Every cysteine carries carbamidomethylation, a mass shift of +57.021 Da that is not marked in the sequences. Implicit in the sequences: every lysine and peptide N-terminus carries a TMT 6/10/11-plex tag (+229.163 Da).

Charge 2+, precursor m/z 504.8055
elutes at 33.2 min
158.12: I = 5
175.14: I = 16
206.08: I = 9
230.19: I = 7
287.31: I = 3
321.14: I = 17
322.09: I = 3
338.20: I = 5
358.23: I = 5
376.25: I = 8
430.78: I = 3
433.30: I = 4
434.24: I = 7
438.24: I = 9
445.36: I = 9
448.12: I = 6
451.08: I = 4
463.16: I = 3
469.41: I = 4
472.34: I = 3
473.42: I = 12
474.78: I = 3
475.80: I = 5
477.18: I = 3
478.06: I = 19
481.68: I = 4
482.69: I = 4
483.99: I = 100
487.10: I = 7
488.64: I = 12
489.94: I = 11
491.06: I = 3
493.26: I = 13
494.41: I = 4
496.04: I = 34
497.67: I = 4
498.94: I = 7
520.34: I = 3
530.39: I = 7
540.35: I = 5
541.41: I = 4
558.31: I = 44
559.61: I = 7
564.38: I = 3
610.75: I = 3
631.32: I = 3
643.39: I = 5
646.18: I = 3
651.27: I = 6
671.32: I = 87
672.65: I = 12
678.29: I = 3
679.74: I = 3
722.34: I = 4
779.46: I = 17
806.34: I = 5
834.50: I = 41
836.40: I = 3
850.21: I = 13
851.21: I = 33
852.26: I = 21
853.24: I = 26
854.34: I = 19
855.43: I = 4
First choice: GASLIYR (fair); alternatively GASLLYR (speculative)
Peaks accounted for (first sequence): {"y1": 175.14, "y2": 338.20, "y4": 564.38, "y6": 722.34, "b1": 287.31, "b2": 358.23, "b3": 445.36, "b4": 558.31, "b5": 671.32, "b6": 834.50, "y1-NH3": 158.12, "y2-NH3": 321.14, "y3-H2O": 433.30, "y3-NH3": 434.24, "b4-H2O": 540.35, "a4": 530.39, "a5": 643.39, "prec-H2O(2+)": 496.04}

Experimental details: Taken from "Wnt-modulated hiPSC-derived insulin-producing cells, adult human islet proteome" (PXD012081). The biological source of the sample is Homo sapiens. Sample conditions: run type: fraction series; material: hiPSC-derived pancreatic endocrine cells and adult pancreatic islets (mixed in TMT pool); extract: basic pH reversed-phase peptide fraction. Protease for the digest: trypsin. Tandem mass spectra were obtained on Orbitrap Fusion by means of CID fragmentation. MS2 resolution: low (0.5 m/z tolerance).